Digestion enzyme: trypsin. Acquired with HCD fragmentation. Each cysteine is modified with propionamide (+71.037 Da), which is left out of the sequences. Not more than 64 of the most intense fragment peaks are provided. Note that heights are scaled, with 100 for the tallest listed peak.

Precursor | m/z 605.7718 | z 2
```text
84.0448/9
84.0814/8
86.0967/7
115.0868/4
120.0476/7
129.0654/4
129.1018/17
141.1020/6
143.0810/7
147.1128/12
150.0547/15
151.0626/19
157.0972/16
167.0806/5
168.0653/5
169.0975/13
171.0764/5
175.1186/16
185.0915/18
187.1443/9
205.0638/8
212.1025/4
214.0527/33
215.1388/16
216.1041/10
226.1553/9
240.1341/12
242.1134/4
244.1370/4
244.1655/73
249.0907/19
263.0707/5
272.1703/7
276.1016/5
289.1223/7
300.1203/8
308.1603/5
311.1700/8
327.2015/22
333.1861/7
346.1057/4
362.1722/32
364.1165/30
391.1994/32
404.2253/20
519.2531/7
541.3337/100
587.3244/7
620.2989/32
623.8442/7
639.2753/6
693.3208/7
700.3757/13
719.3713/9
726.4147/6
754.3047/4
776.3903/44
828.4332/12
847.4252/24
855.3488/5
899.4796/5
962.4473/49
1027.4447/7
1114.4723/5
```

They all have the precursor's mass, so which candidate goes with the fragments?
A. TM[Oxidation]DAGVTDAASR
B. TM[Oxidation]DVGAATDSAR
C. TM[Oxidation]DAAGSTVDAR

It is A, TM[Oxidation]DAGVTDAASR.

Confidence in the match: very strong, 99%
Annotated peaks: y1 = 175.1186, b2-64 = 185.0915, y2-18 = 244.1370, b2 = 249.0907, b3-64 = 300.1203, y3 = 333.1861, b3-18 = 346.1057, b3 = 364.1165, y4 = 404.2253, y5 = 519.2531, y6 = 620.2989, y7 = 719.3713, y8 = 776.3903, y9 = 847.4252, y10 = 962.4473